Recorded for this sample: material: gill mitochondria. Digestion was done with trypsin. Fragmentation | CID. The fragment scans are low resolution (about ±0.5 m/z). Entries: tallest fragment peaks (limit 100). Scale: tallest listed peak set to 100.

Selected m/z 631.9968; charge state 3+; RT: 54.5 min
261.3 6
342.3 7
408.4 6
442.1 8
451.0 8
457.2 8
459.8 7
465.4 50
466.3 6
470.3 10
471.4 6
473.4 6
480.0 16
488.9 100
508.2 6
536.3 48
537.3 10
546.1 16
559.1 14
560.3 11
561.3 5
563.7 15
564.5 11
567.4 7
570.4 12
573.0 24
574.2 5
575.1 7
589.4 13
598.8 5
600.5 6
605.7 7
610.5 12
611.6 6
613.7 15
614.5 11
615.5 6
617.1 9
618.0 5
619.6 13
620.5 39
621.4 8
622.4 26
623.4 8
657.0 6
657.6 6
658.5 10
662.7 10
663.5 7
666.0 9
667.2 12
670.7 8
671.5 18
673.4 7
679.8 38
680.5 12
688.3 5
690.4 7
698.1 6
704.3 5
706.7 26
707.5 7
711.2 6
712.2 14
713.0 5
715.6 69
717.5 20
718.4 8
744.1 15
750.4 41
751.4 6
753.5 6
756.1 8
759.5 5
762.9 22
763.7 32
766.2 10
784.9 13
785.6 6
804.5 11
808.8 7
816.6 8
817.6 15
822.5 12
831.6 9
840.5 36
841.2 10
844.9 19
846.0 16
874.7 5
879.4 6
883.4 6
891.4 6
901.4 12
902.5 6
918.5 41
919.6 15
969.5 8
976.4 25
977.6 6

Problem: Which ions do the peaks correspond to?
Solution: y3 +GGK = 261.3, y5 +GF = 465.4, y6 +A = 536.3, y8 +DV = 750.4, y9 +E = 879.4, y10 +P = 976.4, y10²⁺ = 488.9, y11²⁺ +N = 546.1, y12²⁺ +S = 589.4, y13²⁺ +F = 662.7, y16²⁺ +NKI = 840.5, b4 = 457.2, b5 +I = 570.4, b6 +F = 717.5, b7 +S = 804.5, b8 +N = 918.5, b10²⁺ +PE = 573.0, b12²⁺ +DV = 679.8, b13²⁺ +A = 715.6, b14²⁺ +G = 744.1, b15²⁺ +F = 817.6, y5 iso1 = 466.3, y6 iso1 = 537.3, b6 iso1 = 718.4, y8 iso1 = 751.4, b8 iso1 = 919.6, y10 iso1 = 977.6

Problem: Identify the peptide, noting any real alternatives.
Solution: LTNKIFSNPEDVAGFGGK, 99%

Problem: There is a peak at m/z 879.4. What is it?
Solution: The peak at m/z 879.4 is assigned to y9, which represents the last 9 residues (EDVAGFGGK), charge 1+.

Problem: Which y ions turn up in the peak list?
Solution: y3, y5, y6, y8, y9, y10, y11, y12, y13 and y16.

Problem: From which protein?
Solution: Microsomal glutathione S-transferase 1 (A0A8W8LAE1), residues 37 to 54 (shared; other genes: 2).

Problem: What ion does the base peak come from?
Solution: The peak at m/z 488.9 belongs to y10²⁺, i.e. the last 10 residues (PEDVAGFGGK), charge 2+.